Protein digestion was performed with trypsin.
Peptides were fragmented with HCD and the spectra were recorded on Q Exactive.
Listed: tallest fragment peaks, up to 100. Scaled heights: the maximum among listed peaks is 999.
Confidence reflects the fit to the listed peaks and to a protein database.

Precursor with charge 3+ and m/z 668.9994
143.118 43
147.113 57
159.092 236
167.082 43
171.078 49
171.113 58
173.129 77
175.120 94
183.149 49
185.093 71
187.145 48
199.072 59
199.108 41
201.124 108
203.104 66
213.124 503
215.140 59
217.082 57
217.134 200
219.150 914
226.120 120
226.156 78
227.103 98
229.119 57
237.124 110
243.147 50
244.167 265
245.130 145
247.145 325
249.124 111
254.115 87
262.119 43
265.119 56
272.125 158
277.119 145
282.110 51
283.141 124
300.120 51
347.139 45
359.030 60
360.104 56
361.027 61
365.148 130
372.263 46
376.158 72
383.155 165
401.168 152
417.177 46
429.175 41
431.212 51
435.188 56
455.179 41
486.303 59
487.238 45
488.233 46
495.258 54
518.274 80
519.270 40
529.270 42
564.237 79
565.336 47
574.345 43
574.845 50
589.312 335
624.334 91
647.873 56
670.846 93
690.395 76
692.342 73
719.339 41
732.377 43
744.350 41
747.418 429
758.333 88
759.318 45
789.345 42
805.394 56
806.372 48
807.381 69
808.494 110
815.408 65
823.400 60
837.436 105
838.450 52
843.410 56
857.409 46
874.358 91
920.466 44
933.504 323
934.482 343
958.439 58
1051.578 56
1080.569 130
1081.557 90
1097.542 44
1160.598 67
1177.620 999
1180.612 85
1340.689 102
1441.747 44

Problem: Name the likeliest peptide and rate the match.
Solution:
1. VFESTTYPFWGGFNKPK, 99%

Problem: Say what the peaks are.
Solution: 147.113 y1; 244.167 y2; 372.263 y3; 486.303 y4; 690.395 y6; 747.418 y7; 933.504 y8; 1080.569 y9; 1177.620 y10; 589.312 y10^2; 1340.689 y11; 670.846 y11^2; 1441.747 y12; 815.408 y14^2; 247.145 b2; 226.156 y2-H2O; 1160.598 y10-NH3; 219.150 a2; 185.093 internal TT-H2O; 199.072 internal ES-H2O; 203.104 internal TT; 217.082 internal ES; 217.134 internal PF-CO; 237.124 internal TY-CO; 243.147 internal NK; 245.130 internal PF; 249.124 internal FE-CO; 262.119 internal FN; 265.119 internal TY; 277.119 internal FE; 431.212 internal PFW; 488.233 internal PFWG; 159.092 imm W

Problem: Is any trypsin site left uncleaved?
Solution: No, none.

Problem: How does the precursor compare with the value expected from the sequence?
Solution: The m/z should be 669.0000 in theory, so the error is -0.9 ppm.